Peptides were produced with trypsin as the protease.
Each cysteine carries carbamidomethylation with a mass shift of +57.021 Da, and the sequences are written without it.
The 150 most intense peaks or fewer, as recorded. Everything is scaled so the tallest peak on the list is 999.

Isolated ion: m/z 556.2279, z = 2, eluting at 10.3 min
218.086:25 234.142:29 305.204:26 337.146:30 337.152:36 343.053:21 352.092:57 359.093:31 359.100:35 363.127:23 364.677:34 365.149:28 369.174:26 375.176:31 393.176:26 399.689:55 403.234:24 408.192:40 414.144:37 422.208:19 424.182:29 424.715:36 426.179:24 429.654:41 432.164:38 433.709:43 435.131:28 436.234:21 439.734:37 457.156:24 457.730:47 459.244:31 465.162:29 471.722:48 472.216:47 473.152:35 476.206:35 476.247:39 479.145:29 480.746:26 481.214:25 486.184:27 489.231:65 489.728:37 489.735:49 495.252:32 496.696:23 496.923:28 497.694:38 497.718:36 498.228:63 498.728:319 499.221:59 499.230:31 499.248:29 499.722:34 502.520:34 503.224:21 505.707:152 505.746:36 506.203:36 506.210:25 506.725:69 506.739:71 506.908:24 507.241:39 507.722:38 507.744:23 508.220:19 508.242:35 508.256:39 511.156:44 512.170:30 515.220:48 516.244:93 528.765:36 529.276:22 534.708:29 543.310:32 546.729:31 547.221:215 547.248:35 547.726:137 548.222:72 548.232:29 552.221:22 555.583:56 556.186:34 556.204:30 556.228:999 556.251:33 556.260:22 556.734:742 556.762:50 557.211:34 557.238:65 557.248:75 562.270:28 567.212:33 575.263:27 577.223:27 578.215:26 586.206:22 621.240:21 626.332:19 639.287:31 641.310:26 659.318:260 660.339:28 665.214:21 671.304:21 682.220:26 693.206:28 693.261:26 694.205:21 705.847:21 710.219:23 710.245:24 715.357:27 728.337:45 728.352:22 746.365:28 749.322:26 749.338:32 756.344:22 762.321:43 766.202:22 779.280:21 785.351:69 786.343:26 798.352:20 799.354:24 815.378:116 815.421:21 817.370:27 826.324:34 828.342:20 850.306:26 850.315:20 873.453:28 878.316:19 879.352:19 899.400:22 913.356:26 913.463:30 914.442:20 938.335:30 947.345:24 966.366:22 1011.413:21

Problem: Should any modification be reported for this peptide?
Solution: Yes, this peptide has phosphorylation on S4.

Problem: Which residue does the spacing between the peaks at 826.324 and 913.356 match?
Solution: The peaks are 87.032 apart, matching serine (S) with residue mass 87.032.

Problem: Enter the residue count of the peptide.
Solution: It contains 10 residues.

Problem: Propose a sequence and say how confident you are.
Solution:
1. TPSS[Phospho]PCPASK - very strong, 98%

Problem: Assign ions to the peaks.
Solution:
- y2, 234.142
- y5, 562.270
- y6, 659.318
- y7, 826.324
- y8, 913.356
- y9++, 505.707
- b6, 710.219
- b8, 878.316
- y6-H2O, 641.310
- y7-H3PO4, 728.337
- y7-H3PO4++, 364.677
- y8-H3PO4, 815.378
- y8-H3PO4++, 408.192
- y9-H2O++, 496.696
- b4-H2O, 435.131
- b9-H2O, 947.345
- prec-H2O++, 547.221
- prec++, 556.228
- int PSS[Phospho], 352.092
- y9++ isotope, 506.210
- prec-H2O++ isotope, 547.726
- prec-H2O++ 2nd isotope, 548.232
- prec++ isotope, 556.734
- prec++ 2nd isotope, 557.238

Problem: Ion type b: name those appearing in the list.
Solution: b6 and b8.

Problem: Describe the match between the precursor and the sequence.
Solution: The deviation from the calculated m/z of 556.2281 is -0.4 ppm.

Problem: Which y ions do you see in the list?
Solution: y2, y5, y6, y7, y8 and y9.

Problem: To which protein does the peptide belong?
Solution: Inner centromere protein (INCENP, Q9NQS7), residues 478 to 487.